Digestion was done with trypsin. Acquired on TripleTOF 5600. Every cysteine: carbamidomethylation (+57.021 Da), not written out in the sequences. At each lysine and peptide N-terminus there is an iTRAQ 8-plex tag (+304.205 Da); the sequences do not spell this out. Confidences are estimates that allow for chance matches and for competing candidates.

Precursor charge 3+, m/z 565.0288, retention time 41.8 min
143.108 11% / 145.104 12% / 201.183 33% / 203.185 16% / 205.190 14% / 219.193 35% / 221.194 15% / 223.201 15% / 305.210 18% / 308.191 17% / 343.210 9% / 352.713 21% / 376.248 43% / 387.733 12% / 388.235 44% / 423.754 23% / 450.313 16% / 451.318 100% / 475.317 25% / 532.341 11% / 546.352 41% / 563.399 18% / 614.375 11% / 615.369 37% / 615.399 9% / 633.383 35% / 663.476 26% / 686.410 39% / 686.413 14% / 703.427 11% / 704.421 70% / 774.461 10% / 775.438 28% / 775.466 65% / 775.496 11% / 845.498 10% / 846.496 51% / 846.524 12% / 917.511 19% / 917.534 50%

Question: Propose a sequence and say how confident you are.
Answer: {"AVASAAAALVLK": 0.99}

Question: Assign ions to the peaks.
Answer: 305.210 cleaved tag, 376.248 b1, 451.318 y1, 475.317 b2, 546.352 b3, 615.369 b4-18, 633.383 b4, 663.476 y3, 686.413 b5-18, 704.421 b5, 775.466 b6, 846.496 b7, 917.534 b8

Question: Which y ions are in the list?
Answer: y1 and y3.

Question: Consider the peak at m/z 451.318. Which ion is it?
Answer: m/z: 451.318 | Ion: y1 | Description: the last residue (K), charge 1+

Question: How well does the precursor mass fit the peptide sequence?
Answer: The m/z should be 565.0326 in theory, so the error is -6.7 ppm.